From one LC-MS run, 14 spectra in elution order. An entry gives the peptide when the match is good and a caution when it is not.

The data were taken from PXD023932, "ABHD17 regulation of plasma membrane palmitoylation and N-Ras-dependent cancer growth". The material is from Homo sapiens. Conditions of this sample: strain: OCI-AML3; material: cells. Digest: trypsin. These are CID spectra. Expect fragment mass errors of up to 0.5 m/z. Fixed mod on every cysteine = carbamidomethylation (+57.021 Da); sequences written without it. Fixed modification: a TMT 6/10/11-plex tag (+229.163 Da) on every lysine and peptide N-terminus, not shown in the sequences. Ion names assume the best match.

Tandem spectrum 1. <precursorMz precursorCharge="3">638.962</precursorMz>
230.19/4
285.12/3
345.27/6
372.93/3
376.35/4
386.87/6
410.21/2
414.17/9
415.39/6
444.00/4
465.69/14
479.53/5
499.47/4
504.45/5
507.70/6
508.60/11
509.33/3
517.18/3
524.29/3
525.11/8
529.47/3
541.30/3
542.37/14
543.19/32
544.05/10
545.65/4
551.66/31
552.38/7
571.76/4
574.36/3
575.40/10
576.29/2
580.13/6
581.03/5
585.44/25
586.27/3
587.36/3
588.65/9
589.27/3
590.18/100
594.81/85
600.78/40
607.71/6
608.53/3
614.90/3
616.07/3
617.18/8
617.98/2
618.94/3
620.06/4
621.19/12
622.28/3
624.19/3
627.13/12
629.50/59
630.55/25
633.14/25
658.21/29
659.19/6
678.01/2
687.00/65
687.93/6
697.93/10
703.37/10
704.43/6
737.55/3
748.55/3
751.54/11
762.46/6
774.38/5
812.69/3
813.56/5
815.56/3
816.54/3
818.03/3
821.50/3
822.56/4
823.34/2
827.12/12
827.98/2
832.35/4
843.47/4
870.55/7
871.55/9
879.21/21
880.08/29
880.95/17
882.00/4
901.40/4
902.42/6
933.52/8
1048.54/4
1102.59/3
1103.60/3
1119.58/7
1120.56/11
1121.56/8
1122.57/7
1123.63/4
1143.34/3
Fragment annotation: y2 +ED(na) at 285.12, y3 +E at 414.17, y4 +E at 543.19, y5 +D at 658.21, y8 +AGD at 901.40, y12 at 1143.34, b1 +K at 587.36, b10^2+ at 629.50, b11^2+ +D at 687.00, b12^2+ +E at 751.54, b14-H2O^2+ at 871.55, p-H2O^3+ at 633.14, y4 isotope at 544.05, y5 isotope at 659.19
Top hit: KGQGGAGAGDDEEED plus a sodium ion in place of a proton (+21.982 Da), site not determined
Confidence: high
Runners-up: n/a

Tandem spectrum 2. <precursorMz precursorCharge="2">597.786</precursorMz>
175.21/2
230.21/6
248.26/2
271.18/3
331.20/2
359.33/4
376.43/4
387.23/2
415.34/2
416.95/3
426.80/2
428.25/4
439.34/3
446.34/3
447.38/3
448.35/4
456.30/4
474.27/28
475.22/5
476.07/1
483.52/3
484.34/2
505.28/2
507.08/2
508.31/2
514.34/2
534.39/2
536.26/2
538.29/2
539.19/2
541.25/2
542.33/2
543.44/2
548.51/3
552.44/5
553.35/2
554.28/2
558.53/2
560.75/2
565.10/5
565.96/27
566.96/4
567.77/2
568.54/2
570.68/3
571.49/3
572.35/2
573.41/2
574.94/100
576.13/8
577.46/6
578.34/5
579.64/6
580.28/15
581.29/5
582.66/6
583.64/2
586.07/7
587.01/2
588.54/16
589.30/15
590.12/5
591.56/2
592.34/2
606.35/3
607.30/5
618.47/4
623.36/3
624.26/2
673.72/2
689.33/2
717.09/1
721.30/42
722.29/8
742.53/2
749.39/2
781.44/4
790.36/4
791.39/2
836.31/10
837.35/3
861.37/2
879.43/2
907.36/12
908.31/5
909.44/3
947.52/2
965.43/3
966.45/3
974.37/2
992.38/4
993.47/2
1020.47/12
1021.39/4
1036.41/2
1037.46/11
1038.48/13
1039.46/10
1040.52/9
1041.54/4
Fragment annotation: -
Top hit: no confident match

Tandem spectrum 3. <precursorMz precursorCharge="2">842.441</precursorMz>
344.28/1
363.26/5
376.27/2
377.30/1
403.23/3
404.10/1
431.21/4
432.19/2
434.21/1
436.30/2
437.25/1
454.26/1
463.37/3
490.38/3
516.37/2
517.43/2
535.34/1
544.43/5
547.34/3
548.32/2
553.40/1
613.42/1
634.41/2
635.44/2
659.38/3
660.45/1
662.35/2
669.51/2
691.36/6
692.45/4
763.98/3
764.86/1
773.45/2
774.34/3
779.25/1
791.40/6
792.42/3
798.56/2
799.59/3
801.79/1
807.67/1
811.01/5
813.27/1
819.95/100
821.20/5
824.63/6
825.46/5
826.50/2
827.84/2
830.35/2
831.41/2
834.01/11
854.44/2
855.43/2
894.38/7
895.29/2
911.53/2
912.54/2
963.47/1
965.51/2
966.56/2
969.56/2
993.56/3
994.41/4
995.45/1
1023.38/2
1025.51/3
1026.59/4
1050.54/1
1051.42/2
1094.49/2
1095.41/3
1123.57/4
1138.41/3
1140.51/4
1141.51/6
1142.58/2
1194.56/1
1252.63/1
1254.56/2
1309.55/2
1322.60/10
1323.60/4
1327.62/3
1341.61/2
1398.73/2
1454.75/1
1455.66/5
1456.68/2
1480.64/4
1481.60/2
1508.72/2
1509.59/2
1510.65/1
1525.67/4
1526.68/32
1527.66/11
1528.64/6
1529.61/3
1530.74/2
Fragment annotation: y1 +K at 376.27, y3 +GG at 490.38, y4 +G at 547.34, y5 +S at 634.41, y6 +G at 691.36, y7 +Y at 854.44, y8 +G at 911.53, y10 +GG at 1025.51, y11 +S(fo) at 1140.51, b3 +GGS at 431.21, b4 +I at 544.43, b5 +S(fo) at 659.38, b7 +GG at 773.45, b9 +GY at 993.56, y8-NH3 at 894.38, y11-NH3 at 1123.57, y13-H2O at 1322.60, a3 at 403.23, a4 at 516.37, b5 isotope at 660.45, y8-NH3 isotope at 895.29
Top hit: GGSIS(fo)GGGYGSGGGK
Confidence: high
Runners-up: n/a
Mods: formylation on S5

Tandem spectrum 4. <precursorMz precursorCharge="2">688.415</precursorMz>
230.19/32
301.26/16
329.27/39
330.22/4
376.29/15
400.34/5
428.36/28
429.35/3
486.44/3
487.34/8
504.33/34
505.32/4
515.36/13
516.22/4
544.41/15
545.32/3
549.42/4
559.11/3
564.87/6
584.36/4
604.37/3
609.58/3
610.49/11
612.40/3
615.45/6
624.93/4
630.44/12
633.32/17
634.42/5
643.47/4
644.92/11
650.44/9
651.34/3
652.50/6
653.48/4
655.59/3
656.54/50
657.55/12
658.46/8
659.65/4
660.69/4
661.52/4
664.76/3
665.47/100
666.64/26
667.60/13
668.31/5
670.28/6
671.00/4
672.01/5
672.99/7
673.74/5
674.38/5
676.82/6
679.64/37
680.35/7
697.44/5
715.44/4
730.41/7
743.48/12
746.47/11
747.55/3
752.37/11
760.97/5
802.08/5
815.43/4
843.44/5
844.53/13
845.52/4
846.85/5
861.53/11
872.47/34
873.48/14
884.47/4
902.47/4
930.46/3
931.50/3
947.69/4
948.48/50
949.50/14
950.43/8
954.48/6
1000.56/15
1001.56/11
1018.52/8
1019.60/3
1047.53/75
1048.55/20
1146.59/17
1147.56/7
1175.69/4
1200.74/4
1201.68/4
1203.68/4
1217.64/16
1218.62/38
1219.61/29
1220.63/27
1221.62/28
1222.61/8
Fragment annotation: y1 +K at 376.29, y2 +Q at 504.33, y3 +E at 633.32, y4 +I at 746.47, y5 +S(fo) at 861.53, y6 +S at 948.48, y7 +V at 1047.53, b1 +V at 329.27, b2 +V at 428.36, b3 +S at 515.36, b4 +S(fo) at 630.44, b5 +I at 743.48, b6 +E at 872.47, b7 +Q at 1000.56, y3-H2O at 615.45, y5-H2O at 843.44, y6-H2O at 930.46, y6-NH3 at 931.50, b4-H2O at 612.40, a1 at 301.26, a2 at 400.34, a5 at 715.44, a3 or y2-NH3 at 487.34, a6 or y5-NH3 at 844.53, p-H2O^2+ at 679.64, b2 isotope at 429.35, y2 isotope at 505.32, b3 isotope at 516.22, y3 isotope at 634.42, y4 isotope at 747.55, b6 isotope at 873.48, y6 isotope at 949.50, b7 isotope at 1001.56, y7 isotope at 1048.55
Top hit: VVSS(fo)IEQK
Confidence: high
Runners-up: n/a
Mods: formylation on S4

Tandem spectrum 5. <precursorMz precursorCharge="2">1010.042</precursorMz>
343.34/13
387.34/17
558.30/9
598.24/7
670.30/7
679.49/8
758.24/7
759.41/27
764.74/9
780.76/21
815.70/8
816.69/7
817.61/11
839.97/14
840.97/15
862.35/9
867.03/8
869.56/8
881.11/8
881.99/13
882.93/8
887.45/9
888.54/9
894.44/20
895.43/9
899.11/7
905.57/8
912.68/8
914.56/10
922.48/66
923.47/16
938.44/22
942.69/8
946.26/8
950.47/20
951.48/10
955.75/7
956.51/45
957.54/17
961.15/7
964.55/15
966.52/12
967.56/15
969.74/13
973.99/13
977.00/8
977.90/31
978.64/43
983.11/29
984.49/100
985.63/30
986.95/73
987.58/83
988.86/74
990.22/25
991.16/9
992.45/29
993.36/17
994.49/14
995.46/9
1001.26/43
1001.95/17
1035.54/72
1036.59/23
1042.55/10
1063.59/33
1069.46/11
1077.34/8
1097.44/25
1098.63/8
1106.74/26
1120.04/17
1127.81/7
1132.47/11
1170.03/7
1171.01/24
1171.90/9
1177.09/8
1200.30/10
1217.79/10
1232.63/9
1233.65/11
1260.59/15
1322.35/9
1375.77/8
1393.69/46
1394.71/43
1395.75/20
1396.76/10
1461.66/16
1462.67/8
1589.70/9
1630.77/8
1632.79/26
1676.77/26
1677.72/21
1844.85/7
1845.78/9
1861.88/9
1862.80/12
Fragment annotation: y3 +VLR at 387.34, y6 +QQD at 758.24, y7 +T(fo) at 887.45, y8 +P at 984.49, y9 +I at 1097.44, y10 +Y at 1260.59, y12 +SN at 1461.66, y13 +Q at 1589.70, y14 +S at 1676.77, b1 +I at 343.34, b3 +SQ at 558.30, b5 +SN at 759.41, b6 +Y at 922.48, b7 +I at 1035.54, b8 +P at 1132.47, b12 at 1632.79, b14 +VL at 1844.85, y7-H2O at 869.56, y8-H2O at 966.52, a6 at 894.44, a9 at 1233.65, p-H2O^2+ at 1001.26, b6 isotope at 923.47, y8 isotope at 985.63, b7 isotope at 1036.59, y9 isotope at 1098.63, y12 isotope at 1462.67, y14 isotope at 1677.72, b14 isotope at 1845.78
Top hit: ISQSNYIPT(fo)QQDVLR
Confidence: moderate
Runners-up: n/a

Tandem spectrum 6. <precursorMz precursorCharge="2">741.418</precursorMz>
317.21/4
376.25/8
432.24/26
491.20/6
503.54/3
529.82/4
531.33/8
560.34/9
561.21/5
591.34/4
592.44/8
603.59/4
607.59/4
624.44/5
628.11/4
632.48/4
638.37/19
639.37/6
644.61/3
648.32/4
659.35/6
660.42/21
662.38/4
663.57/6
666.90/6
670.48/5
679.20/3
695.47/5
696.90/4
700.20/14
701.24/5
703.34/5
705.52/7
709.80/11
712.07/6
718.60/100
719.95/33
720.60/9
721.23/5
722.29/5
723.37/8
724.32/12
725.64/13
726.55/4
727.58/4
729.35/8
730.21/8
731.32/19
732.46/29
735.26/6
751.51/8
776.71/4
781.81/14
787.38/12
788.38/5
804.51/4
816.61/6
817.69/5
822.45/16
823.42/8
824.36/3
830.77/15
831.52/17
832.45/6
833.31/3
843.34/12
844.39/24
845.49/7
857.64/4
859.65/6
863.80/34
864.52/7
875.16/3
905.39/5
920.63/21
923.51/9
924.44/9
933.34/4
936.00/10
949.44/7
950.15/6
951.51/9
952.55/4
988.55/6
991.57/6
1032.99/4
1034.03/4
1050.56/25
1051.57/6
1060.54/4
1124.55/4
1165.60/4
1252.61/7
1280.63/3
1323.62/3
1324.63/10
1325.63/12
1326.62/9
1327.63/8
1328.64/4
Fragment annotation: y1 +K at 376.25, y2 +S(fo) at 491.20, y3 +F at 638.37, y4 +I at 751.51, y5 +A at 822.45, y6 +E at 951.51, y7 +V at 1050.56, y8 +D at 1165.60, b1 +S at 317.21, b2 +D at 432.24, b3 +V at 531.33, b4 +E at 660.42, b5 +A at 731.32, b6 +I at 844.39, b7 +F at 991.57, y5-H2O at 804.51, a5 at 703.34, p-H2O^2+ at 732.46, y3 isotope at 639.37, y5 isotope at 823.42, b6 isotope at 845.49, y6 isotope at 952.55, y7 isotope at 1051.57
Top hit: SDVEAIFS(fo)K
Confidence: high
Runners-up: n/a
Mods: formylation on S8

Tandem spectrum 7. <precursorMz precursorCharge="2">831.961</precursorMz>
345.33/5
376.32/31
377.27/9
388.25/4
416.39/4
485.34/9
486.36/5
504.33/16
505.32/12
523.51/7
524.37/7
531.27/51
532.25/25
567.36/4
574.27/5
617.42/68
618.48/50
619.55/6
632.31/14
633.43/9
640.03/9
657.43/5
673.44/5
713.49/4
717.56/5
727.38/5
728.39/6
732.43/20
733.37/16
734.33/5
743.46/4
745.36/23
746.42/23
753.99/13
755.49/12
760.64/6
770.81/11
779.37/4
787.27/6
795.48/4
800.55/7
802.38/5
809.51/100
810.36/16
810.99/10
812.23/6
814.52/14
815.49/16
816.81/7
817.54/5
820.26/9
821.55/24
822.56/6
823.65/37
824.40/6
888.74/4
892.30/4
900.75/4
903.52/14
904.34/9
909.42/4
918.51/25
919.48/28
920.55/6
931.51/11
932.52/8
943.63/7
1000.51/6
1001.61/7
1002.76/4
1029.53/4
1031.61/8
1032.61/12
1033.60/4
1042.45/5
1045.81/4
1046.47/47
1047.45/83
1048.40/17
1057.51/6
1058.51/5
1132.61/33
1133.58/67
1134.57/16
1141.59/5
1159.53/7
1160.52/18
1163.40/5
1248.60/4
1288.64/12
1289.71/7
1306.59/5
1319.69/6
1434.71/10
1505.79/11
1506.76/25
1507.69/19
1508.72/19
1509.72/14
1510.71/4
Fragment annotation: y1 +K at 376.32, y2 +Q at 504.33, y3 +I at 617.42, y4 +D at 732.43, y5 +W at 918.51, y6 +L at 1031.61, y7 +T at 1132.61, b1 +S(fo) at 345.33, b3 +AD at 531.27, b4 +T at 632.31, b5 +L at 745.36, b6 +W at 931.51, b7 +D at 1046.47, b8 +I at 1159.53, b5-H2O at 727.38, b8-H2O at 1141.59, a2 at 388.25, y1 isotope at 377.27, b6 isotope at 932.52
Top hit: S(fo)ADTLWDIQK
Confidence: high
Runners-up: n/a
Mods: formylation on S1

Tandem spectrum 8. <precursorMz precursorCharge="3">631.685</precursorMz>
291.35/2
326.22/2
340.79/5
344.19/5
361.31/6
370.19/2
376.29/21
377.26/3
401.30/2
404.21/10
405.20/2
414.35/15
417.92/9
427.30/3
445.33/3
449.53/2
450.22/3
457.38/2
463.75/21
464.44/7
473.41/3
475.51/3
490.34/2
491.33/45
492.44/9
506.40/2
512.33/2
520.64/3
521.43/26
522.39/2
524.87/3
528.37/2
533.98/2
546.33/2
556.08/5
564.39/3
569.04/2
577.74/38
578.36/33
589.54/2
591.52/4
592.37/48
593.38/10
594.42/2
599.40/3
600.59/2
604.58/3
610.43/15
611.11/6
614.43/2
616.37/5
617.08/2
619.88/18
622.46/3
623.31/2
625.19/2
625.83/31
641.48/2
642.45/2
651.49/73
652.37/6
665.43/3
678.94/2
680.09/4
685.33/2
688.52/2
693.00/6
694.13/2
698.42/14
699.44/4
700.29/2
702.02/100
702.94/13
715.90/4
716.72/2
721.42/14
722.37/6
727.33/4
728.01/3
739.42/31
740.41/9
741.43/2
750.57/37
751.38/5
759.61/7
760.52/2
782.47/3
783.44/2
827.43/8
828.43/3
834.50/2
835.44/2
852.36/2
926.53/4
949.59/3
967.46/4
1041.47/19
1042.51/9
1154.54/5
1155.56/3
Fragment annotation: y1 +K at 376.29, y2 +S(fo) at 491.33, y3 +T at 592.37, y4 +F at 739.42, y6 +DL at 967.46, b2 +GN at 401.30, b4 +PT at 599.40, b6 +VE at 827.43, b6^2+ at 414.35, b7 +V at 926.53, b7^2+ at 463.75, b8 +D at 1041.47, b8^2+ at 521.43, b9 +L at 1154.54, b9^2+ at 577.74, b10^2+ +F at 651.49, b11^2+ +T at 702.02, y4-H2O at 721.42, y5-H2O at 834.50, b12-H2O^2+ at 750.57, b5 or y10^2+ at 698.42, p-H2O^3+ at 625.83, y1 isotope at 377.26, y2 isotope at 492.44, y3 isotope at 593.38, b4 isotope at 600.59, y4 isotope at 740.41, b6 isotope at 828.43, y5-H2O isotope at 835.44, b8 isotope at 1042.51, b9 isotope at 1155.56
Top hit: GNPTVEVDLFTS(fo)K
Confidence: high
Runners-up: n/a
Mods: formylation on S12

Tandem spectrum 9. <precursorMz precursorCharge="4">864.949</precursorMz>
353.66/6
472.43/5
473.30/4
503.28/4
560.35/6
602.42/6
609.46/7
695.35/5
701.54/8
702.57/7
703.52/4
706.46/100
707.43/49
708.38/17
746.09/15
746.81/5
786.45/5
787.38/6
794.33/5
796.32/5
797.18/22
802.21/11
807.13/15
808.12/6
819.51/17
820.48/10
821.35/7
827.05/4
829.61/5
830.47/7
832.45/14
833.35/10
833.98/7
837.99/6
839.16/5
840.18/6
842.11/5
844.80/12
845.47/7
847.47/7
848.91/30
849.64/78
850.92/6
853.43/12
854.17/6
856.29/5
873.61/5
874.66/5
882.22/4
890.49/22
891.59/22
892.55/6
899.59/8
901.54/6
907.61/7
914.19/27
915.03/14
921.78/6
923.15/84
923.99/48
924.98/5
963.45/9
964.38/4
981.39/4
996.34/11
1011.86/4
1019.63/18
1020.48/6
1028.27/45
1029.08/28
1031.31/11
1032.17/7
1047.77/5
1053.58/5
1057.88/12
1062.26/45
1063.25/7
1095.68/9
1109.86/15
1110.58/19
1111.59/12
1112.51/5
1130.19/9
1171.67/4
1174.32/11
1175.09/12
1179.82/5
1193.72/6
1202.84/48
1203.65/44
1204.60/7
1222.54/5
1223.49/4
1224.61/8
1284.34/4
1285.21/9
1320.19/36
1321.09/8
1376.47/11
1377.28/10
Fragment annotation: y4 at 472.43, y5 +H at 609.46, y6 +P at 706.46, y7 +L at 819.51, y8 +A at 890.49, y9 +Y at 1053.58, y10 +G at 1110.58, y14^2+ at 807.13, y20^3+ at 746.09, y23^3+ +SGD at 832.45, b4 at 602.42, b5 +V at 701.54, b7 +M(ox)D at 963.45, b10 +SGD at 1222.54, b16^2+ at 923.15, b18^2+ +PI at 1028.27, b20^2+ +YE at 1174.32, b21^2+ +G at 1202.84, b22^2+ +Y at 1284.34, b24^2+ +AL at 1376.47, b6-H2O at 830.47, b19^2+ or y20-NH3^2+ at 1109.86, y6 isotope at 707.43, y7 isotope at 820.48, b7 isotope at 964.38, y10 isotope at 1111.59, b10 isotope at 1223.49
Top hit: TTGIVM(ox)DSGDGVT(fo)HTVPIYEGYALPHAILR
Confidence: very low
Runners-up: TTGIVM(ox)DSGDGVTHT(fo)VPIYEGYALPHAILR (very low); TTGIVM(ox)DS(fo)GDGVTHTVPIYEGYALPHAILR (very low)
Same sequence; the site is what is uncertain.

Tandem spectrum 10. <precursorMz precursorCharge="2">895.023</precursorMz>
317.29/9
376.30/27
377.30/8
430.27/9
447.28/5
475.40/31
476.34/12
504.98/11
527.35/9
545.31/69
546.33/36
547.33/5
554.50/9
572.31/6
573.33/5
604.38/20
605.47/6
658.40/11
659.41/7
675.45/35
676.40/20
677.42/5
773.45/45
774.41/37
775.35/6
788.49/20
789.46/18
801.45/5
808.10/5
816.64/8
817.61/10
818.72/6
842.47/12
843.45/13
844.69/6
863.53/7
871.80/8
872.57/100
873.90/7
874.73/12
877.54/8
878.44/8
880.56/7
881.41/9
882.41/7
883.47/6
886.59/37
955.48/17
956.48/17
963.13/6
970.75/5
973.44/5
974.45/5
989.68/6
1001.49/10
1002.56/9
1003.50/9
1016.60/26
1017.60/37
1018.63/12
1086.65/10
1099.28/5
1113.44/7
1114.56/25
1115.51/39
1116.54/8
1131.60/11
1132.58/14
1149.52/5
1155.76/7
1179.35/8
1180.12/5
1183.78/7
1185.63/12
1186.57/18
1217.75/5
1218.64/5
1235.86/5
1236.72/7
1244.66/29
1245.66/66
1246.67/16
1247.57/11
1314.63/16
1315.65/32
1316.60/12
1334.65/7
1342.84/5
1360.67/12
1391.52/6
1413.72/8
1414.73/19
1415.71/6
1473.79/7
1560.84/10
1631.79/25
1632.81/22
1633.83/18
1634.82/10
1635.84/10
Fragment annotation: y1 +K at 376.30, y2 +V at 475.40, y3 +E at 604.38, y4 +A at 675.45, y5 +I at 788.49, y7 +S(fo)I at 1016.60, y8 +D at 1131.60, y9 +L at 1244.66, b1 +S at 317.29, b2 +L at 430.27, b3 +D at 545.31, b4 +L at 658.40, b5 +D at 773.45, b7 +S(fo)I at 1001.49, b8 +I at 1114.56, b9 +A at 1185.63, b10 +E at 1314.63, b11 +V at 1413.72, b3-H2O at 527.35, a7 at 973.44, a8 at 1086.65, y1 isotope at 377.30, y2 isotope at 476.34, y3 isotope at 605.47, y4 isotope at 676.40
Top hit: SLDLDS(fo)IIAEVK
Confidence: very low
Runners-up: n/a

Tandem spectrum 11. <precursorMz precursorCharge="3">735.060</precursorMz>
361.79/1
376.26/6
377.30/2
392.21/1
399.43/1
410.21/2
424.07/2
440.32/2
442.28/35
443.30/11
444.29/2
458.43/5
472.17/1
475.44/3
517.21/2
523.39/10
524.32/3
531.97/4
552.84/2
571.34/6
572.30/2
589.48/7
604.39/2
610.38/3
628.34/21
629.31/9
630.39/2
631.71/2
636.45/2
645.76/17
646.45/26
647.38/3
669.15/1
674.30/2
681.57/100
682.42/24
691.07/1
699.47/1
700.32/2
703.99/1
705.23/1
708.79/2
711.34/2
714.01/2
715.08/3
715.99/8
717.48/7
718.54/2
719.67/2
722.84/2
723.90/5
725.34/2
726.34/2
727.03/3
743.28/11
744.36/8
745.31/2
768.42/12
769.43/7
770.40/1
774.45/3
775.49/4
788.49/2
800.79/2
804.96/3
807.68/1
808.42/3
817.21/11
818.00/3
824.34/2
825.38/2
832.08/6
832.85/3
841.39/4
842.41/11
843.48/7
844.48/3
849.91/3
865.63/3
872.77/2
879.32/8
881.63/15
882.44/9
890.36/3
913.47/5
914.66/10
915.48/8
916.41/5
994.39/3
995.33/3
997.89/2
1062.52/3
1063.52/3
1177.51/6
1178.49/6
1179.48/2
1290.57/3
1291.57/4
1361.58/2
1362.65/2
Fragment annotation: y4 at 442.28, y6 +GE at 628.34, y7 +D at 743.28, y8 +V at 842.41, y9 +A at 913.47, b5 at 768.42, b7 +FF at 1062.52, b8 +D at 1177.51, b9^2+ +I at 645.76, b10^2+ +A at 681.57, b12^2+ +VD at 788.49, b13^2+ +G at 817.21, b14^2+ +E at 881.63, y6-H2O at 610.38, y7-H2O at 725.34, b3-NH3 at 523.39, b3-NH3 isotope at 524.32, y6 isotope at 629.31, b5 isotope at 769.43, y8 isotope at 843.48
Top hit: VNPT(fo)VFFDIAVDGEPLGR
Confidence: high
Runners-up: n/a
Mods: formylation on T4

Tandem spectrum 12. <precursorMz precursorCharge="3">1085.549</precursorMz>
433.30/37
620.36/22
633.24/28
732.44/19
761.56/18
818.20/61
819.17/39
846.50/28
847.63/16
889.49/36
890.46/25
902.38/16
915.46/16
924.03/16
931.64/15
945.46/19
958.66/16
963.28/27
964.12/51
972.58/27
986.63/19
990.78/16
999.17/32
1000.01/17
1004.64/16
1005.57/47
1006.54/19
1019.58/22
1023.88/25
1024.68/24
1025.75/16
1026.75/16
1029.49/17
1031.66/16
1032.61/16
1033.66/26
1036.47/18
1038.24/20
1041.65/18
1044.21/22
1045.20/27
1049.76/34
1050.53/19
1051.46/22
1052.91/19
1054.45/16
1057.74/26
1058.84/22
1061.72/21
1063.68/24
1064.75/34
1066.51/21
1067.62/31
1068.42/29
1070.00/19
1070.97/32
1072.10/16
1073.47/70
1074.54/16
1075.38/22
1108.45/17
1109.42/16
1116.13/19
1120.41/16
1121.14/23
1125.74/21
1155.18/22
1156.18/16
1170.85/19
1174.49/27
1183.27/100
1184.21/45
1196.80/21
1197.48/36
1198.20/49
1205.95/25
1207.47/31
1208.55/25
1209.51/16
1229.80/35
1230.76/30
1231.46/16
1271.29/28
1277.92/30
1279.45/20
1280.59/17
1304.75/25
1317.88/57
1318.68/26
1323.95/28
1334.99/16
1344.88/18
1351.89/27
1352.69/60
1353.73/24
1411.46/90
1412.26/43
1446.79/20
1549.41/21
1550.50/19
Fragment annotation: -
Top hit: unidentified

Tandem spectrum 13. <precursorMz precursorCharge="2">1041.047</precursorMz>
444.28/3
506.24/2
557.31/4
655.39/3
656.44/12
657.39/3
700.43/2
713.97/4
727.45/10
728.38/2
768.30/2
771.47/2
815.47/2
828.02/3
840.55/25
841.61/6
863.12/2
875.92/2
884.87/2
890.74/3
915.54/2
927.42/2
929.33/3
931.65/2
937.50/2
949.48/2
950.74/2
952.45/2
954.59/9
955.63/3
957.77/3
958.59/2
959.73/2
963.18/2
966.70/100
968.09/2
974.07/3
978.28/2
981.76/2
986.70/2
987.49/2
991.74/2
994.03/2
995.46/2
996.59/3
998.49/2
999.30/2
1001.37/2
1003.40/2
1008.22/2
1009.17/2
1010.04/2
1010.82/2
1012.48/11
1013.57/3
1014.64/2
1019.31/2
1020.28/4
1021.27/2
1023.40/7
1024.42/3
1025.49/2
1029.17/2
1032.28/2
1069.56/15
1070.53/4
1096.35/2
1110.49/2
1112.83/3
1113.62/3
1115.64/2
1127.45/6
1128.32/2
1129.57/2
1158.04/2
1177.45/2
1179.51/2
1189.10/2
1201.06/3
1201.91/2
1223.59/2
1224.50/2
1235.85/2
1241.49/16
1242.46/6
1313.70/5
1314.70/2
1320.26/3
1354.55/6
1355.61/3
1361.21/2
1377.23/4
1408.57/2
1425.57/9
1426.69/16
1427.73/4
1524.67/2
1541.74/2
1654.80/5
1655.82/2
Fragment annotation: y6 at 768.30, y8 +PF at 1012.48, y9 +D at 1127.45, y10 +N at 1241.49, y11 +I at 1354.55, y12 +A at 1425.57, y13 +V at 1524.67, b2 +VD at 444.28, b3 +I at 557.31, b4 +V at 656.44, b5 +A at 727.45, b6 +I at 840.55, b7 +N at 954.59, b8 +D at 1069.56, b10 +PF at 1313.70, b11 +I at 1426.69, b12 +D at 1541.74, b13 +L at 1654.80, y8-NH3 at 995.46, y9-NH3 at 1110.49, b4 isotope at 657.39, b5 isotope at 728.38, b6 isotope at 841.61, b7 isotope at 955.63, y8 isotope at 1013.57, b8 isotope at 1070.53, y9 isotope at 1128.32, y10 isotope at 1242.46, b10 isotope at 1314.70, y11 isotope at 1355.61, b11 isotope at 1427.73, b13 isotope at 1655.82
Top hit: VDIVAINDPFIDLNYM
Confidence: very high
Runners-up: n/a
Mods: only the fixed ones

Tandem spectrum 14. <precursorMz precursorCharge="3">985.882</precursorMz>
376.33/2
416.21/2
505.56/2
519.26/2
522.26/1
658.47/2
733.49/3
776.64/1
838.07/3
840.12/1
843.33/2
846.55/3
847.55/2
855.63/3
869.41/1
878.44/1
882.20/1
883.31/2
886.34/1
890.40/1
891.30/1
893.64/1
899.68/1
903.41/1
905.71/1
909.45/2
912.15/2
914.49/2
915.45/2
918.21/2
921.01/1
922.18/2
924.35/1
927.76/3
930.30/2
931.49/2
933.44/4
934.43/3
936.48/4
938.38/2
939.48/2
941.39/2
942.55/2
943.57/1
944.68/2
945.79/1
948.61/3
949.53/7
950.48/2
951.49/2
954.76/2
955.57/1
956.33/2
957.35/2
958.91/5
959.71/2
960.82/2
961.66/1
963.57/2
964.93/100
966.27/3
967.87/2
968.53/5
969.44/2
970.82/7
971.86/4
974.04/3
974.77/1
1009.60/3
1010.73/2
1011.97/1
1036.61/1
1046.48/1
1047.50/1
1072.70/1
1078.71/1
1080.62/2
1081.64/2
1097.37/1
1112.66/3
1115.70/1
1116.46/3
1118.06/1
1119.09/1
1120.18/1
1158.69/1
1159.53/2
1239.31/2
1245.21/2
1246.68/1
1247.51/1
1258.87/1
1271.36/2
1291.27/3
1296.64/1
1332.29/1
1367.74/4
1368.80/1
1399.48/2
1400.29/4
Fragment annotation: y2 +KK at 733.49, y3 +L at 846.55, y4 +Y at 1009.60, y5 +A at 1080.62, b6 at 933.44, b15^2+ at 974.04, b15-H2O^2+ at 964.93, y3 isotope at 847.55, b6 isotope at 934.43, y4 isotope at 1010.73, y5 isotope at 1081.64
Top hit: ADLEM(ox)QIESLT(fo)EELAYLKK
Confidence: very low
Runners-up: ADLEM(ox)QIES(fo)LTEELAYLKK (very low)
Same sequence; the site is what is uncertain.